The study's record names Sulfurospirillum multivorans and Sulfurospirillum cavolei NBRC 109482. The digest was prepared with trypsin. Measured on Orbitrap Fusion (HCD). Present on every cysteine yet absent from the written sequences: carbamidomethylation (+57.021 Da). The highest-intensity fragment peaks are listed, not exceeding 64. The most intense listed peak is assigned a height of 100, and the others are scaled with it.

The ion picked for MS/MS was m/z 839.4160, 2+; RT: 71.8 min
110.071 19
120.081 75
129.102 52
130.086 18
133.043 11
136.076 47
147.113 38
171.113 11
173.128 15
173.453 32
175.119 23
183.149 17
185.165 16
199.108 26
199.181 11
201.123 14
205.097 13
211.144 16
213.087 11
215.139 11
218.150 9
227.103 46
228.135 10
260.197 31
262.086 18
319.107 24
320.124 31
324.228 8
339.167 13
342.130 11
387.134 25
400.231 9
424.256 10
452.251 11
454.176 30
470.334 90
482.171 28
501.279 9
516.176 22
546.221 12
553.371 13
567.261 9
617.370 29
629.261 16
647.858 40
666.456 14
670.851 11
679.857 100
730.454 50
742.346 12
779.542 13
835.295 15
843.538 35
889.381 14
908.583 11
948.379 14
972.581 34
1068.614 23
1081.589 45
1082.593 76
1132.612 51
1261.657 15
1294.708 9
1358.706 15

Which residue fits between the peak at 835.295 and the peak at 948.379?
Measured gap 113.084 versus residue mass 113.084: a match to leucine or isoleucine (L/I).

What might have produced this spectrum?
FGDPECEILM[Oxidation]PLLK
Chance of being right: 99%

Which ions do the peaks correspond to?
y1 at 147.113, y2 at 260.197, y4 at 470.334, y5 at 617.370, y6 at 730.454, y7 at 843.538, y8 at 972.581, y9 at 1132.612, y10 at 1261.657, y11 at 1358.706, y11^2 at 679.857, b2 at 205.097, b3 at 320.124, b5 at 546.221, b7 at 835.295, b8 at 948.379, y1-H2O at 129.102, y1-NH3 at 130.086, y5-CH4SO at 553.371, y6-CH4SO at 666.456, y7-CH4SO at 779.542, y8-CH4SO at 908.583, y9-CH4SO at 1068.614, y11-CH4SO at 1294.708, y11-CH4SO^2 at 647.858, y11-H2O^2 at 670.851, internal-PL-CO at 183.149, internal-PE-CO at 199.108, internal-PL at 211.144, internal-DP at 213.087, internal-PE at 227.103, internal-PLL at 324.228, internal-DPE at 342.130, internal-PEC at 387.134, internal-PECE at 516.176, internal-PECEI at 629.261, internal-PECEIL at 742.346, imm(F) at 120.081, imm(C(cam)) at 133.043

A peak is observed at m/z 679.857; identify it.
m/z 679.857 corresponds to y11^2, i.e. the last 11 residues (PECEILMPLLK), charge 2+.

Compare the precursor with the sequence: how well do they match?
+1.2 ppm, based on a calculated m/z of 839.4150.

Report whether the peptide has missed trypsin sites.
None present.